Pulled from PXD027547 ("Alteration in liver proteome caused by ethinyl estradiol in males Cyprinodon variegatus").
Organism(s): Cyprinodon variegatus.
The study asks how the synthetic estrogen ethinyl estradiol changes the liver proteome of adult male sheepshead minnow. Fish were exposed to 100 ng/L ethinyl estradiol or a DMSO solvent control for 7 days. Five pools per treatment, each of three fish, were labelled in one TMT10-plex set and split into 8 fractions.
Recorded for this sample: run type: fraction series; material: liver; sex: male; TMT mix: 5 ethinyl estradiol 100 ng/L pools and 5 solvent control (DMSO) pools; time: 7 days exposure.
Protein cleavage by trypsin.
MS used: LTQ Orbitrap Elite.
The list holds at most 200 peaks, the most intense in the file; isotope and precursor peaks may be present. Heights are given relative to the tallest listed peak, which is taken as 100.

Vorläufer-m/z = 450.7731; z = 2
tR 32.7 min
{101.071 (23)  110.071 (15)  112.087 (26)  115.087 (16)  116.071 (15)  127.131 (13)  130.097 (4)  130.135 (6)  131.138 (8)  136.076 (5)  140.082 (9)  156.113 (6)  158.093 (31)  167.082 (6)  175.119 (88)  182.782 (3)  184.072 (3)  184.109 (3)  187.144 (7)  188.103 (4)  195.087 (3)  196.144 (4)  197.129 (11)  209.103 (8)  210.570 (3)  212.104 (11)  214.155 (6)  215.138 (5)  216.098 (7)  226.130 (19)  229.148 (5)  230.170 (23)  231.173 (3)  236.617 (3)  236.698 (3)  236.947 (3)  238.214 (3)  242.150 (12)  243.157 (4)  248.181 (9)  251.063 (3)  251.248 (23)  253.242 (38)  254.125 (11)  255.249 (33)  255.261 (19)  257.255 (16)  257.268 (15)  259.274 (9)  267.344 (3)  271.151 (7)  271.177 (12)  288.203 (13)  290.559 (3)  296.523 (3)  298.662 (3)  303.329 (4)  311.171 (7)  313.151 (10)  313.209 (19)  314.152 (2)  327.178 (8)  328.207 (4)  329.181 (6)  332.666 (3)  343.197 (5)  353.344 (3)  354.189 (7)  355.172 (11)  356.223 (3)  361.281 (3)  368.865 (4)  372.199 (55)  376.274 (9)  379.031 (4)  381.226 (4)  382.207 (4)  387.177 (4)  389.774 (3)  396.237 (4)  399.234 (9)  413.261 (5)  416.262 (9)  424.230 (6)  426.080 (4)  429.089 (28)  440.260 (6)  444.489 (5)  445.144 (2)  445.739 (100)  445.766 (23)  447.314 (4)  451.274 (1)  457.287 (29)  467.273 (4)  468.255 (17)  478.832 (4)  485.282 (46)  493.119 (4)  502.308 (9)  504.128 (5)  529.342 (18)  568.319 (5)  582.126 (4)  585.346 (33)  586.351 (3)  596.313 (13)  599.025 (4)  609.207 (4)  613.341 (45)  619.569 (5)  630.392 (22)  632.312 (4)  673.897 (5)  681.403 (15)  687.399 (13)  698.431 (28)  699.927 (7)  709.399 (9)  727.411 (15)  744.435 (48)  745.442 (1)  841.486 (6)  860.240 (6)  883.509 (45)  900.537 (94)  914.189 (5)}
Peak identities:
ion	m/z
y1	175.119
y2	288.203
y3	416.262
y4	529.342
y5	630.392
y6	744.435
b2	271.151
b3	372.199
b4	485.282
b5	613.341
y1-NH3	158.093
y2-NH3	271.177
y3-NH3	399.234
y6-NH3	727.411
b2-NH3	254.125
b3-H2O	354.189
b3-NH3	355.172
b4-H2O	467.273
b4-NH3	468.255
b5-NH3	596.313
b5-NH3 2+	298.662
b6-NH3	709.399
a2	243.157
a4	457.287
a5	585.346
precursor	900.537
NTL-H2O internal	311.171
NTL internal	329.181
TLQ internal	343.197
immonium Q	101.071
immonium R-NH3	112.087
reporter	127.131
reporter	130.135
reporter	131.138
a5 isotope	586.351
y6 isotope	745.442
ID: RNTLQLR
Assignment confidence: very high
Modified residues: none
Chemical formula: C37H69N15O11
Explained intensity: 47%
Bond coverage: 6 of 6
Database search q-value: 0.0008
Source protein: Ribosomal protein L15 (A0A3Q2CWI5)
Location: 195-201
Organism: Cyprinodon variegatus
Precursor neutral mass: 899.532 Da
Order not shown by the fragments: none